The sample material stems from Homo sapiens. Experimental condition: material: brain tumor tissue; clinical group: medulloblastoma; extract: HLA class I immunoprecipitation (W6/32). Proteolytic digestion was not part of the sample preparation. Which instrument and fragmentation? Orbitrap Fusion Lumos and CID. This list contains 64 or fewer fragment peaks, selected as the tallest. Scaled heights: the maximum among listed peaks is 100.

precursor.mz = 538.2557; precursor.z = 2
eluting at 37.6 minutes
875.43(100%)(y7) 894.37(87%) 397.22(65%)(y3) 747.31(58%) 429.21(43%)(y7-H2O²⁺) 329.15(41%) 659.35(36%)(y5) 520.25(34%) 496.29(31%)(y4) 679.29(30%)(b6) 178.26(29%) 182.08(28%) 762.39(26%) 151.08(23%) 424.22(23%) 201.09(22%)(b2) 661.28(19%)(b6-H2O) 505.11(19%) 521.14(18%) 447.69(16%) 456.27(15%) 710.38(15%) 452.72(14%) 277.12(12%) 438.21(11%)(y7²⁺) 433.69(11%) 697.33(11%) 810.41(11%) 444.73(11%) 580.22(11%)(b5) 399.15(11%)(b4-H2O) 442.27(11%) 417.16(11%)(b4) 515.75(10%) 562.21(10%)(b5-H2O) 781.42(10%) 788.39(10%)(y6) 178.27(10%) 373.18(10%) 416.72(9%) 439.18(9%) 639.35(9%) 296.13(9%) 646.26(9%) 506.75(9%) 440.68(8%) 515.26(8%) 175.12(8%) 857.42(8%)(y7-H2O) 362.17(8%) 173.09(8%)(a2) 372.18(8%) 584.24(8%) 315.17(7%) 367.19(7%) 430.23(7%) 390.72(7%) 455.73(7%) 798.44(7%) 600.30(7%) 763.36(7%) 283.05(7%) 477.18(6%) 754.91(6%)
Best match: AESEYVHQL
Probability: 99%
Other candidates: none close
Error: -1.2 ppm; Share of listed intensity explained: 37%; Bonds covered: 5 of 8; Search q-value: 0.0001; Protein match: Ras-specific guanine nucleotide-releasing factor 2 (RASGRF2, O14827); Observed mass: 1074.497 Da; Residues the ladder does not order: A1-E2, H7-L9